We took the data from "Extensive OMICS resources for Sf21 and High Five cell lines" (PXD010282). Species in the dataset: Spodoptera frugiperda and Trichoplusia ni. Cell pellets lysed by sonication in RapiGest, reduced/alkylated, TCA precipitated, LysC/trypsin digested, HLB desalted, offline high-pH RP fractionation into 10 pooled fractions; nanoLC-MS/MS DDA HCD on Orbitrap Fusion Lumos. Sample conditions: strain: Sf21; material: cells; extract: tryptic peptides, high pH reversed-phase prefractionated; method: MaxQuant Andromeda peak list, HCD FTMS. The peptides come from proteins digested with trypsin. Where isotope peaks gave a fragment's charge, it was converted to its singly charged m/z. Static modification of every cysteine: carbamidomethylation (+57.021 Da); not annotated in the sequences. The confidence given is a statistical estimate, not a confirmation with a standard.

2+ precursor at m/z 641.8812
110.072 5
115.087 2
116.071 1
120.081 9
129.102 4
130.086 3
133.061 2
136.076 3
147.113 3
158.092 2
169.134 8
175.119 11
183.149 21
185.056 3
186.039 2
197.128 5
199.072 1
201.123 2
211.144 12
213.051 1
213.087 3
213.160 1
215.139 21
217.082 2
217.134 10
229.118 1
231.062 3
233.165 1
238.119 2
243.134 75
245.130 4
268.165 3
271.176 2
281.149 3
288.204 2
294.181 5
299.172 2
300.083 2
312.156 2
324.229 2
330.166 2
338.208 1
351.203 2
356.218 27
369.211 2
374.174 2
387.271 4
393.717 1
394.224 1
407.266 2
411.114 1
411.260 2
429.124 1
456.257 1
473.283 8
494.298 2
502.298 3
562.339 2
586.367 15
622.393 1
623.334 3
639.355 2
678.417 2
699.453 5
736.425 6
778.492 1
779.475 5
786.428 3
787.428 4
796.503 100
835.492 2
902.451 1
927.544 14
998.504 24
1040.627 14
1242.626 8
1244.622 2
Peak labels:
  158.092 y1-17
  175.119 y1
  183.149 internal PI-28
  211.144 internal PI
  215.139 a2
  243.134 b2
  245.130 internal LM
  271.176 y2-17
  288.204 y2
  299.172 internal LGQ
  324.229 internal PIL
  338.208 b3-18
  356.218 b3
  374.174 internal ELM
  456.257 y4-17
  473.283 y4
  586.367 y5
  622.393 internal PILGQL
  699.453 y6
  779.475 y7-17
  796.503 y7
  927.544 y8
  1040.627 y9
Putative peptide: LELMPILGQLR
Probability: 0.99
Close rivals: none close
Elemental formula: C58H103N15O15S
Calculated monoisotopic mass: 1281.7479 Da
Mass error: -0.0 ppm
Bond coverage: 8 of 10
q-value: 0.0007
Observed mass: 1281.748 Da